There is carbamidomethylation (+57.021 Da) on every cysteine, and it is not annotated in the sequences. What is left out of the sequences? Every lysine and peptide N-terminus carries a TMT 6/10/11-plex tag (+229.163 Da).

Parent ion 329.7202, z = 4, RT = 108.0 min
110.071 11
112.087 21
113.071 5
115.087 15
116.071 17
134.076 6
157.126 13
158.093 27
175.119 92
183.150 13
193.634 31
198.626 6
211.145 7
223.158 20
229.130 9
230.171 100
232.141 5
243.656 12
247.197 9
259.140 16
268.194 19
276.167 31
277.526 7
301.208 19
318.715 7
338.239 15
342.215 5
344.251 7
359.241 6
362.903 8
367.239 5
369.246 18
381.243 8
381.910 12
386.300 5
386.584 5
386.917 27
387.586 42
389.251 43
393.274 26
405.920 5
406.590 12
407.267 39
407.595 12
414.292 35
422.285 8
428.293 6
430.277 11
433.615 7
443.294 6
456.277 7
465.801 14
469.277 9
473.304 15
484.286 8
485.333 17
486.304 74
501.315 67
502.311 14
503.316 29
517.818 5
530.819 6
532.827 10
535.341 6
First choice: RSKPLTR (0.99)
Modified residues: only the fixed ones
Elemental formula: C52[13C]8H108N16[15N]2O14
Calculated monoisotopic mass: 1314.8501 Da
Bonds covered: 6 of 6
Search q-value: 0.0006
Assignments: 175.119 -> y1; 276.167 -> y2; 389.251 -> y3; 486.304 -> y4; 243.656 -> y4²⁺; 422.285 -> y5²⁺; 465.801 -> y6²⁺; 473.304 -> b2; 277.526 -> b3³⁺; 158.093 -> y1-NH3; 259.140 -> y2-NH3; 469.277 -> y4-NH3; 456.277 -> b2-NH3; 112.087 -> immonium R-NH3; 230.171 -> cleaved tag

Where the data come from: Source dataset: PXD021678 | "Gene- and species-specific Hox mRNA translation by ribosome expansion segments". This one is from Mus musculus. The sample: strain: C3H/10T1/2; material: cell lysate; extract: 4xS1m aptamer RNA pulldown, RNase A eluate. Enzyme: trypsin. Fragmentation: HCD; instrument: LTQ Orbitrap Elite.